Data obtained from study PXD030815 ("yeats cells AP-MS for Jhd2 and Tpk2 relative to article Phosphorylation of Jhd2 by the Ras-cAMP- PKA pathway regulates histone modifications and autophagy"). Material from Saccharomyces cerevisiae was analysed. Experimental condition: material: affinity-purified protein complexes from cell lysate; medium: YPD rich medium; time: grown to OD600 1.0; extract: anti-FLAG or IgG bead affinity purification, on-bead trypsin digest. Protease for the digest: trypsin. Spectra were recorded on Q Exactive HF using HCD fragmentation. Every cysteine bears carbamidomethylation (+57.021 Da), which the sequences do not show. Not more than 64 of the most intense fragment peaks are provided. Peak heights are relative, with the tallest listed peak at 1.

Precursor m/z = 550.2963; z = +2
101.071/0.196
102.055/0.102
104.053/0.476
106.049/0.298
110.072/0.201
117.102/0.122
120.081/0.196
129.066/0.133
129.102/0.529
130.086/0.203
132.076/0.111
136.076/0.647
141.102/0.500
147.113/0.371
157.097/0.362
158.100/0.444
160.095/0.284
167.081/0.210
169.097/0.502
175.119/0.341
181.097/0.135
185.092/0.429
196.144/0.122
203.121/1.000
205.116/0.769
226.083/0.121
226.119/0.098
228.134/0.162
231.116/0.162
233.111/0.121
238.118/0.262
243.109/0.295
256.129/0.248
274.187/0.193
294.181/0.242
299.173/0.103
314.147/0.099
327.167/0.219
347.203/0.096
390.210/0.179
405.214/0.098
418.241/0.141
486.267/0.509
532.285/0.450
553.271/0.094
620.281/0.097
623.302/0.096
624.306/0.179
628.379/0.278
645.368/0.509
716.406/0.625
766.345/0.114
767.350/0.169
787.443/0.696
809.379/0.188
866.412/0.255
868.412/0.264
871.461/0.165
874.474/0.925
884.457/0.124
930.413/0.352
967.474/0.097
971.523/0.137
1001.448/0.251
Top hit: GAPSAALNAATR
Match confidence: 0.99
Modified residues: none
Error: -0.1 ppm
Intensity explained: 31%
Bond coverage: 9 of 11
From protein: ATP-dependent 6-phosphofructokinase subunit alpha (PFK1, P16861)
Taxon: Saccharomyces cerevisiae
Observed mass: 1098.578 Da
Peptide ends: one end was not made by the enzyme
Residues the ladder does not order: G1-A2, A10-T11
Fragment matches:
  874.474 y9
  787.443 y8
  716.406 y7
  645.368 y6
  486.267 y10++
  532.285 y5
  175.119 y1
  238.118 int APS-H2O
  256.129 int APS
  327.167 int APSA
  101.071 a2
  418.241 y4
  971.523 y10
  129.066 b2
  299.173 int ALN
  226.119 b3
  347.203 y3